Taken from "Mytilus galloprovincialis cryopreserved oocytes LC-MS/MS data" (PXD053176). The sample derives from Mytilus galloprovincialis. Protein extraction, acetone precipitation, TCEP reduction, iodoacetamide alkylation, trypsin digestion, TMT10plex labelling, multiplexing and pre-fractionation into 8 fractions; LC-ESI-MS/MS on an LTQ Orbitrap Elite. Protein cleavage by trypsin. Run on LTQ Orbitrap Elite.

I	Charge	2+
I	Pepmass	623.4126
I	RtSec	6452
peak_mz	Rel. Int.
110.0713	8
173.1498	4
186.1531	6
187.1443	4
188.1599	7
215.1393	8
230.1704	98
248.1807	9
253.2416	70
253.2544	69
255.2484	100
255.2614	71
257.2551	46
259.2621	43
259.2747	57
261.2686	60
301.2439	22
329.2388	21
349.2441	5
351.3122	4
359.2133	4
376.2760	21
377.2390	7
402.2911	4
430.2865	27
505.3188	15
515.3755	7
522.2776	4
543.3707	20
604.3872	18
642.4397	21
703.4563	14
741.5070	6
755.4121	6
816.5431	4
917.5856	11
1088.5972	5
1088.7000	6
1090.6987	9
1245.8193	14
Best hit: (tmt)-VTIVVEK(tmt) [0.99]
Modifications: a TMT 6/10/11-plex tag on the N-terminus and a TMT 6/10/11-plex tag on K7 | Mass error: -0.3 ppm | Measured neutral mass: 1244.811 Da
Fragment annotation: 230.1704 is whole tag | 301.2439 is a1 | 329.2388 is b1 | 376.2760 is y1 | 402.2911 is a2 | 430.2865 is b2 | 505.3188 is y2 | 515.3755 is a3 | 543.3707 is b3 | 604.3872 is y3 | 642.4397 is b4 | 703.4563 is y4 | 741.5070 is b5 | 816.5431 is y5 | 917.5856 is y6 | 1245.8193 is p